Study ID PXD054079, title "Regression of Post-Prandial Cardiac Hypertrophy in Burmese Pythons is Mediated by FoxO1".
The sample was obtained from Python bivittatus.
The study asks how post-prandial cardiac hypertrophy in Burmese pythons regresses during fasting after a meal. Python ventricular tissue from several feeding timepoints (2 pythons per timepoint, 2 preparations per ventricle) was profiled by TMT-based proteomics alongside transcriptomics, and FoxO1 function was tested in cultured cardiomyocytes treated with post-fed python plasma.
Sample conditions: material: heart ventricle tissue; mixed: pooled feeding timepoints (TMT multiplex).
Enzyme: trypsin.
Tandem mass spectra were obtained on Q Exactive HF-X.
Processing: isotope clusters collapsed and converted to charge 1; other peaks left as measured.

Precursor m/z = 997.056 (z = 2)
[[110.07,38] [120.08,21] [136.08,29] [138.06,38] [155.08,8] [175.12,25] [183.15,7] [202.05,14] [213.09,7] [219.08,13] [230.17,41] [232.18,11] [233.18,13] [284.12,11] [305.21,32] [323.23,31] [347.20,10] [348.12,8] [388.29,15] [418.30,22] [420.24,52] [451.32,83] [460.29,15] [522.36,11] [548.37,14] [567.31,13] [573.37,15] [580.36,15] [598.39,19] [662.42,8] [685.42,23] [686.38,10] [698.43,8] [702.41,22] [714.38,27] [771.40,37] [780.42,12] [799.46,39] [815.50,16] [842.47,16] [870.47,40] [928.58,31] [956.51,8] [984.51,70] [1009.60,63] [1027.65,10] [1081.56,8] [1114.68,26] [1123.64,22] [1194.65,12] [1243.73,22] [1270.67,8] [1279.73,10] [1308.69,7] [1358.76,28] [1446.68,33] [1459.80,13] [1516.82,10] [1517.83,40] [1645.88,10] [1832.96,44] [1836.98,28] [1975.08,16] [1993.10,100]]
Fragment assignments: 120.08 (Imm-F), 305.21 (cleaved tag), 420.24 (b1), 451.32 (y1), 567.31 (b2), 598.39 (y2), 685.42 (y3), 686.38 (a3), 714.38 (b3), 771.40 (b4), 799.46 (y4), 842.47 (a5), 870.47 (b5), 984.51 (b6), 1009.60 (y6), 1081.56 (b7), 1123.64 (y7), 1194.65 (b8), 1279.73 (y9), 1308.69 (b9), 1993.10 (precursor)
Leading candidate: (tmtpro)-DFFGVNPINSFK(tmtpro) [0.99]
Chemical formula: C82[13C]14H143N17[15N]4O24
Calculated mass: 1992.0966 Da
Intensity explained: 47%
Bond coverage: 11 of 11
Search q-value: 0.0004
Taxon: Python bivittatus
Measured neutral mass: 1992.097 Da
Residues whose order the peaks leave open: none